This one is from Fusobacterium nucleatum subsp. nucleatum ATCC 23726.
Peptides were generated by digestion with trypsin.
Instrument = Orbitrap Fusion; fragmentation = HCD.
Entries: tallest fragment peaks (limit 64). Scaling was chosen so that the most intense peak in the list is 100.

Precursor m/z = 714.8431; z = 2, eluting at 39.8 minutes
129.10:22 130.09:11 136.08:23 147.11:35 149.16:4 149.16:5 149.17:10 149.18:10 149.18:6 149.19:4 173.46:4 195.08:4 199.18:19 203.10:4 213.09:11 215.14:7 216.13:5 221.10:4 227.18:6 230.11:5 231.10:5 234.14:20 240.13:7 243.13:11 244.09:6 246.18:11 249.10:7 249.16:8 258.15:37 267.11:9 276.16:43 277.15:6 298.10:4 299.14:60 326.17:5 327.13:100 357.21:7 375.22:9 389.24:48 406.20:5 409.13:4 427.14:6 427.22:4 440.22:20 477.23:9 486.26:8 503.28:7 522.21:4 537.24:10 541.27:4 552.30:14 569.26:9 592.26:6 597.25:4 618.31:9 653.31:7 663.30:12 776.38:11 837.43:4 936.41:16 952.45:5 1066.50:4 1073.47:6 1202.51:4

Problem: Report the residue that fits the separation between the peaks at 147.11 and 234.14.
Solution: The distance between the peaks is 87.03, which fits the residue mass of serine (S), 87.03.

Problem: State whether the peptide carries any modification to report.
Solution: Yes, it carries carbamidomethylation on C5.

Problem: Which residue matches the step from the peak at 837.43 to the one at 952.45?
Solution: The residue mass of aspartate (D) is 115.03, which matches the gap of 115.02.

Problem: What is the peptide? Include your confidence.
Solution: LIEHC[Carbamidomethyl]IADNESK
Assignment confidence: 0.99

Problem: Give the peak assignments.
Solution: 147.11 y1 | 234.14 y2 | 477.23 y4 | 592.26 y5 | 663.30 y6 | 776.38 y7 | 936.41 y8 | 1073.47 y9 | 537.24 y9^2 | 1202.51 y10 | 227.18 b2 | 653.31 b5 | 837.43 b7 | 952.45 b8 | 1066.50 b9 | 129.10 y1-H2O | 130.09 y1-NH3 | 216.13 y2-H2O | 199.18 a2 | 409.13 internal EHC[Carbamidomethyl]-H2O | 427.14 internal EHC[Carbamidomethyl]